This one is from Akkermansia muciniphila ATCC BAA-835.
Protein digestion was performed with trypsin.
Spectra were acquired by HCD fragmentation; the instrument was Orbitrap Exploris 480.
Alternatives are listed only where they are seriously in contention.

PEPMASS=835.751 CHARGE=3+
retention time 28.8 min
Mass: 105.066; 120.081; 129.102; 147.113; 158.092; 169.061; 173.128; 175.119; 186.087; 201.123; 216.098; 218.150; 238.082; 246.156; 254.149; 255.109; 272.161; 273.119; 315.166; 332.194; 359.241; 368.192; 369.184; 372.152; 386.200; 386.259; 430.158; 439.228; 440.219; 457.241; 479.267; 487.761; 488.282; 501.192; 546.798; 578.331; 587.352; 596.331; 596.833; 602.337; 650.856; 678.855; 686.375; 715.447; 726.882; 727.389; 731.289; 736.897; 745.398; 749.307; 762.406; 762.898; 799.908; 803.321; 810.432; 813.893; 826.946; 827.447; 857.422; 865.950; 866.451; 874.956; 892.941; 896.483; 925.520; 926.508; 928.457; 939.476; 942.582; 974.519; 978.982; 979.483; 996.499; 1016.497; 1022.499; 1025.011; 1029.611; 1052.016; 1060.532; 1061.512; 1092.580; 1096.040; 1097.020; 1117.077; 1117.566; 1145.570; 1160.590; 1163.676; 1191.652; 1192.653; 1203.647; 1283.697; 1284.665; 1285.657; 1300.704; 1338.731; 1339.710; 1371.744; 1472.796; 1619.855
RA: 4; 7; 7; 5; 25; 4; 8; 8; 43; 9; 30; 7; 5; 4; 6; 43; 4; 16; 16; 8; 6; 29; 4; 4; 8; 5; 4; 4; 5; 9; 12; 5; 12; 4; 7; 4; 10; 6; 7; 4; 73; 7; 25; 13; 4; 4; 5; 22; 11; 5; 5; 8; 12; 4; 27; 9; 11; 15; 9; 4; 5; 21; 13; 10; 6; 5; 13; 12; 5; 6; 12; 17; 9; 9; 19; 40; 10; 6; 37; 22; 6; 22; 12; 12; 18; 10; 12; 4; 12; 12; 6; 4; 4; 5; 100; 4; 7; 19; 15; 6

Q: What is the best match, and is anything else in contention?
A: SQVFSTAADNQPAVDIRICQGER, probability 0.90

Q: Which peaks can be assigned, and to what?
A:
216.098 b2
158.092 y1-NH3
1096.040 y20^2
1022.499 y19^2
979.483 y18^2 iso1
315.166 b3
928.457 y17^2
892.941 y16^2
799.908 y14^2
978.982 y18^2
1145.570 y21^2
857.422 y15^2
175.119 y1
120.081 imm(F)
678.855 y12^2
974.519 y8
487.761 y8^2
Probably mixed in: TKRPFDAYLVFNAK [z=2] - y1 147.113, y2 218.150, y3 332.194, y5 578.331, b6 745.398, y8 925.520, b9 1092.580, b10 1191.652, y11 1284.665